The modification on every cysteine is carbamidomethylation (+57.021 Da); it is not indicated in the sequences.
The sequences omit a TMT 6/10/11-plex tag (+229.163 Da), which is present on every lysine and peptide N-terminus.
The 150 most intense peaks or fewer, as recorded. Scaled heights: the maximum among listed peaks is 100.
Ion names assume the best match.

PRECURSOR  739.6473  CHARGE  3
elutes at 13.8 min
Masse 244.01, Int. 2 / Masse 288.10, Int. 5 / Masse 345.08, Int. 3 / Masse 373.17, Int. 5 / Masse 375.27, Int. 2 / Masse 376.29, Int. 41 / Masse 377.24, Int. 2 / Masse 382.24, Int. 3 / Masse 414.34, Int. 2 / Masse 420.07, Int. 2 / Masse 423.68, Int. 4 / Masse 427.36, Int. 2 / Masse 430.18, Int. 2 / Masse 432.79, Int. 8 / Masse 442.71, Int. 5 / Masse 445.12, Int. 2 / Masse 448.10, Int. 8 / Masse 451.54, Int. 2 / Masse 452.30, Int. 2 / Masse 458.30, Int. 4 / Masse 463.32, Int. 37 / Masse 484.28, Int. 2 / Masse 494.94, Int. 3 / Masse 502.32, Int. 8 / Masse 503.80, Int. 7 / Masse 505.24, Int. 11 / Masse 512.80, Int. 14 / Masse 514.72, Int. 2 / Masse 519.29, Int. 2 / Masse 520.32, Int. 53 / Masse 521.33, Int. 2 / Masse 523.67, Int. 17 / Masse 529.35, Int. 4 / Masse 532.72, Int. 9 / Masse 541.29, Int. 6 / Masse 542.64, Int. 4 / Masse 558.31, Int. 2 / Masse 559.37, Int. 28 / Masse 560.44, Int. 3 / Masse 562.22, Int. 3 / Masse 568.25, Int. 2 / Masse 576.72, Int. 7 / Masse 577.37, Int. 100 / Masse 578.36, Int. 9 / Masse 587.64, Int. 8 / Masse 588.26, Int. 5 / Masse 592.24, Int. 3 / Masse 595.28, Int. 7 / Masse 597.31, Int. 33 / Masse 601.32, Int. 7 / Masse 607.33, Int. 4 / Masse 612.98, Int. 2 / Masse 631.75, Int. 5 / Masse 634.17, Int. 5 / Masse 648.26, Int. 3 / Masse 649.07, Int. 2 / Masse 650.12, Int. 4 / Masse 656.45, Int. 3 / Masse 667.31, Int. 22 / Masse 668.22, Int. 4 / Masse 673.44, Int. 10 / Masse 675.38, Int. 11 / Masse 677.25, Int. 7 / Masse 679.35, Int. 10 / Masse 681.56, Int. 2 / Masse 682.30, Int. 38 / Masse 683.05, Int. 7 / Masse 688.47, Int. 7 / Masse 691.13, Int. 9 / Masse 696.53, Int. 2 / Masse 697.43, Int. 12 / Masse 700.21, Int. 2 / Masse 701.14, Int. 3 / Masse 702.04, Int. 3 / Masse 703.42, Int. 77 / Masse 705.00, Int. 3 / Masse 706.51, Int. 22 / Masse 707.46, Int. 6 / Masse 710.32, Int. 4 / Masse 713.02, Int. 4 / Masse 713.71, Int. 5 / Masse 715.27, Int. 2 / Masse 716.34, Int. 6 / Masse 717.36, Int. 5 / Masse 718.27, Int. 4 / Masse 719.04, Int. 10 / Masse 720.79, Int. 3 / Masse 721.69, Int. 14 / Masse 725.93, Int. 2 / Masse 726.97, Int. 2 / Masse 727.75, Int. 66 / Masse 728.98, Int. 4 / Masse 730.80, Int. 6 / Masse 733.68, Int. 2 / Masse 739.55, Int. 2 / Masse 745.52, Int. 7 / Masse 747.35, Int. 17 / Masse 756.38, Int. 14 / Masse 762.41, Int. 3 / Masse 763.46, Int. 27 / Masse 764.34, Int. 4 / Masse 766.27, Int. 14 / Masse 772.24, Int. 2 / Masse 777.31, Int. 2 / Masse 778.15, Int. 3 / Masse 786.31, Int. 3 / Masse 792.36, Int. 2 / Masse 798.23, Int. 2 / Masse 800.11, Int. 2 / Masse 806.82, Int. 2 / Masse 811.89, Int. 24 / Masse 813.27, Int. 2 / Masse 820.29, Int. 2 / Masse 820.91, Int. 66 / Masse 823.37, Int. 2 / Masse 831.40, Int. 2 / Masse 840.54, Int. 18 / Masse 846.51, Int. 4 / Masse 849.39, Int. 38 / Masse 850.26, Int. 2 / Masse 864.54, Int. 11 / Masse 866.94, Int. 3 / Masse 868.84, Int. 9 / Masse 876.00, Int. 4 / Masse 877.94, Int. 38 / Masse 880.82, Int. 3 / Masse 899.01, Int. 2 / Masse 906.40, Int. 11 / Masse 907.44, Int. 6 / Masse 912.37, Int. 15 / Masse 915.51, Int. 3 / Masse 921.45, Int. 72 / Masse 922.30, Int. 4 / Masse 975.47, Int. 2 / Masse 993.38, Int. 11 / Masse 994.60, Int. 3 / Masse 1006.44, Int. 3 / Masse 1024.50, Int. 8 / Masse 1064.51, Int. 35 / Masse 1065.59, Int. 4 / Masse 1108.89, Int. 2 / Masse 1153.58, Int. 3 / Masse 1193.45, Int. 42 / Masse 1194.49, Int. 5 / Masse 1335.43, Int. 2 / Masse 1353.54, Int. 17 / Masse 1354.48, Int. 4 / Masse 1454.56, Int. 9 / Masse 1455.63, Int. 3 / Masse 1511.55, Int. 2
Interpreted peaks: 376.29 (y1 +K), 463.32 (y2 +S), 520.32 (y3 +G), 577.37 (y4 +G), 706.51 (y5 +E), 763.46 (y6 +G), 864.54 (y7 +T), 432.79 (y7(2+)), 1024.50 (y8 +C), 512.80 (y8(2+)), 1153.58 (y9 +E), 612.98 (y10(2+) +A), 656.45 (y11(2+) +S), 505.24 (b2 +DC), 592.24 (b3 +S), 906.40 (b6 +N[-17.0265]GC), 993.38 (b7 +S), 1064.51 (b8 +A), 532.72 (b8(2+)), 1193.45 (b9 +E), 597.31 (b9(2+)), 1353.54 (b10 +C), 677.25 (b10(2+)), 1454.56 (b11 +T), 727.75 (b11(2+)), 1511.55 (b12 +G), 820.91 (b13(2+) +E), 849.39 (b14(2+) +G), 877.94 (b15(2+) +G), 921.45 (b16(2+) +S), 502.32 (y3-H2O), 559.37 (y4-H2O), 846.51 (y7-H2O), 523.67 (b8-H2O(2+)), 1335.43 (b10-H2O), 719.04 (b11-H2O(2+)), 747.35 (b12-H2O(2+)), 811.89 (b13-H2O(2+)), 840.54 (b14-H2O(2+)), 868.84 (b15-H2O(2+)), 912.37 (b16-H2O(2+)), 377.24 (y1 M+1), 521.33 (y3 M+1), 578.36 (y4 M+1), 707.46 (y5 M+1), 764.34 (y6 M+1), 907.44 (b6 M+1), 1065.59 (b8 M+1), 1194.49 (b9 M+1), 1354.48 (b10 M+1), 1455.63 (b11 M+1)
Shortlist:
* DCSN[-17.0265]GCSAECTGEGGSK (moderate)

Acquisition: Source species: Homo sapiens. Sample conditions: run type: fraction series; strain: Jurkat; material: cells; health: T-cell acute lymphoblastic leukemia cell line; time: 4 hours; tmt channels: vehicle (DMSO) x3, ALV1 1 µM, ALV2 1 µM; fraction: 9. Proteins were proteolysed with trypsin. MS instrument: Orbitrap Fusion Lumos | fragmentation: CID. Fragment m/z values are accurate only to about 0.5.